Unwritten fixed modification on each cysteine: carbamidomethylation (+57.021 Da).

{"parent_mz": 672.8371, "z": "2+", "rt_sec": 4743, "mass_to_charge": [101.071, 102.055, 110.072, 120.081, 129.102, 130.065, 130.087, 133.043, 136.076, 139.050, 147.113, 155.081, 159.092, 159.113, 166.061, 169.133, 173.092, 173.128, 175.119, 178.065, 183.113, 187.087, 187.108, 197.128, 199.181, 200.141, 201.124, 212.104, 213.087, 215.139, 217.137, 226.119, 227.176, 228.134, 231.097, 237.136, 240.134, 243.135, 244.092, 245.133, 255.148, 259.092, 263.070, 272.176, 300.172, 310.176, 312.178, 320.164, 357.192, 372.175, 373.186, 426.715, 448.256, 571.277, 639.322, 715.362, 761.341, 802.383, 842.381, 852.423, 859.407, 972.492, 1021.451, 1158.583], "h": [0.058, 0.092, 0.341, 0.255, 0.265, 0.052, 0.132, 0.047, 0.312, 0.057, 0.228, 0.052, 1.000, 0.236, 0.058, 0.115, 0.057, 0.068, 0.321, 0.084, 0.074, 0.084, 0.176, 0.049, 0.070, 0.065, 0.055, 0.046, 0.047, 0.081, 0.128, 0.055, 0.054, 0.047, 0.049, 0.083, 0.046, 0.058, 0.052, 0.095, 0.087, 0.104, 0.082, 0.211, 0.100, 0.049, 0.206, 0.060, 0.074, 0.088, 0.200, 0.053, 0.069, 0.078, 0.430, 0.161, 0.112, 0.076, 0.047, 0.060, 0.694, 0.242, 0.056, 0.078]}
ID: SVWLGYPTEHR
Match probability: 0.99
Competing matches: none close
Formula: C62H89N17O17; Share of listed intensity explained: 58%; Backbone bonds with an ion: 7 of 10; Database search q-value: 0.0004; Organism: Caenorhabditis elegans
Peak labels: y1 (175.119), y2 (312.178), y5 (639.322), y5++ (320.164), y6 (802.383), y7 (859.407), y8 (972.492), b2 (187.108), b3 (373.186), y7-NH3 (842.381), y9-NH3++ (571.277), a2 (159.113), int. TE-H2O (213.087), int. TE (231.097), int. WL-CO (272.176), int. WL (300.172), int. WLG (357.192), E immonium (102.055), H immonium (110.072), Y immonium (136.076), W immonium (159.092)

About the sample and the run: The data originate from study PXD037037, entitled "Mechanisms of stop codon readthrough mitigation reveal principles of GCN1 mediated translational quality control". Species listed for the study: Caenorhabditis elegans and Homo sapiens. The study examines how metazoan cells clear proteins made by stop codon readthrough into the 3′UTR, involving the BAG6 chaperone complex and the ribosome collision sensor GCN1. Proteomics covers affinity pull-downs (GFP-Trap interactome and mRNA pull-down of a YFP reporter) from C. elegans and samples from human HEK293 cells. Enzymatic digestion was performed using trypsin. Note that the data were acquired on Q Exactive HF with HCD fragmentation.